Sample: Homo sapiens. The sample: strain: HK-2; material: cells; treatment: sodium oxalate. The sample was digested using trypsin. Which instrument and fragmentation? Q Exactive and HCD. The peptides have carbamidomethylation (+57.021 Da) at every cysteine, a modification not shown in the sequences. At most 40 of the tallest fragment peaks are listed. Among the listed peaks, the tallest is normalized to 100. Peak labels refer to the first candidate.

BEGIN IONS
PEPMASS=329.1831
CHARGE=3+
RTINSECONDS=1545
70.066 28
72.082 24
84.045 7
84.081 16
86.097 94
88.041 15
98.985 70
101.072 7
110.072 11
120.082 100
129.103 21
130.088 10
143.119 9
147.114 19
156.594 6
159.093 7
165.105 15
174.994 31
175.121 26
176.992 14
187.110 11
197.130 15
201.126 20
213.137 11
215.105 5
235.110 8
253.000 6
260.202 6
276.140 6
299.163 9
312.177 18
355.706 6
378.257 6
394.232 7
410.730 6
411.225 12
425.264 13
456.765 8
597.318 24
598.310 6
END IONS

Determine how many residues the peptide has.
Its length is 8 residues.

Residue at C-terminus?
Arginine (R)

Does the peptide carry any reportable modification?
No, none to report.

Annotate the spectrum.
175.121 y1 +R
312.177 y2 +H
156.594 y2 2+
425.264 y3 +L
213.137 y3 2+
597.318 y5 +GD
299.163 y5 2+
355.706 y6 2+ +L
276.140 b2 +FQ
410.730 y7-H2O 2+
411.225 y7-NH3 2+
84.045 Imm-Q-NH3
86.097 Imm-L/I
88.041 Imm-D
101.072 Imm-Q
110.072 Imm-H
120.082 Imm-F

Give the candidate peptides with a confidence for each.
FQLGDLHR, 95%

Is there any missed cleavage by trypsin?
No missed sites.